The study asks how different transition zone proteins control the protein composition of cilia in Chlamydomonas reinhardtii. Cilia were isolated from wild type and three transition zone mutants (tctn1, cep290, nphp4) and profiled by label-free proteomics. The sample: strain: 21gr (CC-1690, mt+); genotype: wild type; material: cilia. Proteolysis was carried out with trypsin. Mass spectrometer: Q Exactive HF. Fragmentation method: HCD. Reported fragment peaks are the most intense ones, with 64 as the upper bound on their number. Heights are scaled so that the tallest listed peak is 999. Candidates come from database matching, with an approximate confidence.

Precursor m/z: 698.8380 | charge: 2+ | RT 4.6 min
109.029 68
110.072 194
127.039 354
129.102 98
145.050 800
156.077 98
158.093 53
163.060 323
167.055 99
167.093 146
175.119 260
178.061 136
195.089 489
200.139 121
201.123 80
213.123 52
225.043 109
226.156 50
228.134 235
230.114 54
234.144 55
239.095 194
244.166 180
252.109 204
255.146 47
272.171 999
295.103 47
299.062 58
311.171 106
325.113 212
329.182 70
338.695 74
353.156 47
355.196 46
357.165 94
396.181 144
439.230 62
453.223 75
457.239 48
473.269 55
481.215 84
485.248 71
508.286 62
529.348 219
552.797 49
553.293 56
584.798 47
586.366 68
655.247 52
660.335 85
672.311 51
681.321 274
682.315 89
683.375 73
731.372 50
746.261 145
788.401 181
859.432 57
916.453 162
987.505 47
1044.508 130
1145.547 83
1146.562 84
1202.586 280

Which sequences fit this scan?
1. GHGTGAGAGAGAGGGSVR | 99%

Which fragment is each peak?
immonium H 110.072, y(1)-NH3 158.093, a(2) 167.093, y(1) 175.119, b(2) 195.089, internal TGA 230.114, b(3) 252.109, b(4) 353.156, a(6) 453.223, b(6) 481.215, y(13)-H2O^2 485.248, y(8) 660.335, y(9) 731.372, y(10) 788.401, y(11) 859.432, y(12) 916.453, y(13) 987.505, y(14) 1044.508, y(15) 1145.547, y(16) 1202.586

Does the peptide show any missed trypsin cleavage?
Missed cleavages: none.